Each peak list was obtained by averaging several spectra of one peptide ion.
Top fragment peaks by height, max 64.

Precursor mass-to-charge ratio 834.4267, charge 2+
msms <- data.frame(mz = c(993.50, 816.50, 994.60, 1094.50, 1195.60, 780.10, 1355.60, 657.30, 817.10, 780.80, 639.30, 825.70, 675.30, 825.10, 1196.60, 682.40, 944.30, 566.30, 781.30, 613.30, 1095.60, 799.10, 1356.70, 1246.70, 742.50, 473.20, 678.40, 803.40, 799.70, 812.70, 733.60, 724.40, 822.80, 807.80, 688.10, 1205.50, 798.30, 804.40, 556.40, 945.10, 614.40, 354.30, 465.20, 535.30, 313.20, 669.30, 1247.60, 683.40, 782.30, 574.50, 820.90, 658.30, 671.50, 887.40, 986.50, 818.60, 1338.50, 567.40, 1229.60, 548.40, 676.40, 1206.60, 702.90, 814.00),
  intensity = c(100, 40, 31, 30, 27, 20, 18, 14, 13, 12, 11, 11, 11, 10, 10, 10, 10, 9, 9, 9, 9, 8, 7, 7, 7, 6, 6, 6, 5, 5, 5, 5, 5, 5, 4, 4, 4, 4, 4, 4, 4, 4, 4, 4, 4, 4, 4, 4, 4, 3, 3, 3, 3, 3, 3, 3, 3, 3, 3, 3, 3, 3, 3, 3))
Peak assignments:
b4	313.20
b5	473.20
y5	535.30
b7-H2O	657.30
b7	675.30
b7 isotope	676.40
y12++	678.40
y6	682.40
y6 isotope	683.40
y14++	742.50
y15++	799.10
parent-H2O++	825.70
b9	887.40
b10	986.50
y9	993.50
y9 isotope	994.60
y10	1094.50
y10 isotope	1095.60
y11	1195.60
y11 isotope	1196.60
y12	1355.60
y12 isotope	1356.70
Candidates, best first:
1. ALGAC(cam)TTPDVFFAGIK, very high
Calculated mass: 1666.8389 Da; Share of listed intensity explained: 54%; Bond coverage: 9 of 15; Taxon: Schizosaccharomyces pombe

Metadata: Organism: Schizosaccharomyces pombe. Method used for fragmentation: CID. MS2 resolution: low (0.5 m/z tolerance).